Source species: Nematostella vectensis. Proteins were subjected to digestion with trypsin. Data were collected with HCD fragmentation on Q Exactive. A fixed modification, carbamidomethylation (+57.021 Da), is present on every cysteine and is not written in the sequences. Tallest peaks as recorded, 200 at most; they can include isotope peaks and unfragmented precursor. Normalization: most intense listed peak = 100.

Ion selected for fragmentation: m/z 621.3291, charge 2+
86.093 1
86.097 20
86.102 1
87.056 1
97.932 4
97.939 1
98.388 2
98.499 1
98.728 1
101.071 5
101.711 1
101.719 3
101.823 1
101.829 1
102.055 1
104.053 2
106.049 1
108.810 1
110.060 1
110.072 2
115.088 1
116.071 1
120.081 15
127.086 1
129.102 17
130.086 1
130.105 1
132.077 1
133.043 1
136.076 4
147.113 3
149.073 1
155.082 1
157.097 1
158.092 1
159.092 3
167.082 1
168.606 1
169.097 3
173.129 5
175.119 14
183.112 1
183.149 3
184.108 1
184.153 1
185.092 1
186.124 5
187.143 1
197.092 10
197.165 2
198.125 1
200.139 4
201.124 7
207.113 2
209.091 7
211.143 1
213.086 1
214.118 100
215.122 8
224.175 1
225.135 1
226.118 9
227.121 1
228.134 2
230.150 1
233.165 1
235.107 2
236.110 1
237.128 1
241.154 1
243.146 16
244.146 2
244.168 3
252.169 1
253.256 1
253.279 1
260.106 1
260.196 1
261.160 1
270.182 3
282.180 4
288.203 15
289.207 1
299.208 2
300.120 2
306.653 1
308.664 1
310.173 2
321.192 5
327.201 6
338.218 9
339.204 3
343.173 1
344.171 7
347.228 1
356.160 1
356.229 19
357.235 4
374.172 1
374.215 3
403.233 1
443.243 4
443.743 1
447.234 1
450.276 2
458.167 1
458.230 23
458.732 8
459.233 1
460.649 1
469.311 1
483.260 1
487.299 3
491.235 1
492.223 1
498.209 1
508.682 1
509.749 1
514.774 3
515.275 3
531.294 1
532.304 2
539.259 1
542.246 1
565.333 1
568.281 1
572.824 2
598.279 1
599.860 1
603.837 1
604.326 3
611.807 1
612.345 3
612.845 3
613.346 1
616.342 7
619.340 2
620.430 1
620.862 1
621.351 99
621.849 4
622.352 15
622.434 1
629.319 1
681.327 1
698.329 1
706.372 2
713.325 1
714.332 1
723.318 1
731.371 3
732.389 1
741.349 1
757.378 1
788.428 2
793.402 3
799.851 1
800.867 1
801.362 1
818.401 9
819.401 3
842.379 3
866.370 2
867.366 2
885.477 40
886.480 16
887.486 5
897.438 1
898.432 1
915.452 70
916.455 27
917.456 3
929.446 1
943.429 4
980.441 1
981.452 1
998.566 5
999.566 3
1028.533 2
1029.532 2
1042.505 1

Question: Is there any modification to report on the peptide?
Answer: The answer is no.

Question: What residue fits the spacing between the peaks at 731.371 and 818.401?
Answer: It works out to 87.030, which fits serine (S) (residue mass 87.032).

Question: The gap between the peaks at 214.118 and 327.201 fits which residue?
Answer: Observed difference: 113.083. Matching residue: leucine or isoleucine (L/I). Residue mass: 113.084.

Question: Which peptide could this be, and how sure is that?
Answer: VNIPSDELAQR
Confidence in the match: 99%

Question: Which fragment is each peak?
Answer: y1 175.119 | y3 374.215 | y4 487.299 | y5 616.342 | y6 731.371 | y7 818.401 | y8 915.452 | y8^2 458.230 | y9 1028.533 | y9^2 514.774 | b2 214.118 | b3 327.201 | y1-NH3 158.092 | y8-H2O 897.438 | y8-NH3 898.432 | b2-NH3 197.092 | b3-NH3 310.173 | a2 186.124 | a3 299.208 | int PS-CO 157.097 | int PS-H2O 167.082 | int IP-CO 183.149 | int PS 185.092 | int NI-CO 200.139 | int IP 211.143 | int NI 228.134 | int PSD 300.120 | int PSDEL 542.246 | imm(L/I) 86.097 | imm(N) 87.056 | imm(Q) 101.071 | imm(E) 102.055 | int IP-CO M+1 184.153 | b2 M+1 215.122 | y8^2 M+1 458.732 | y8^2 M+2 459.233 | y7 M+1 819.401 | y8 M+1 916.455 | y8 M+2 917.456 | y9 M+1 1029.532

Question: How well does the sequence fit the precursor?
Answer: We calculate m/z 621.3279, so the error is +2.0 ppm.

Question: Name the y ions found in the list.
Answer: y1, y3, y4, y5, y6, y7, y8 and y9.

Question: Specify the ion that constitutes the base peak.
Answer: The ion b2 accounts for m/z 214.118: the first 2 residues (VN), charge 1+.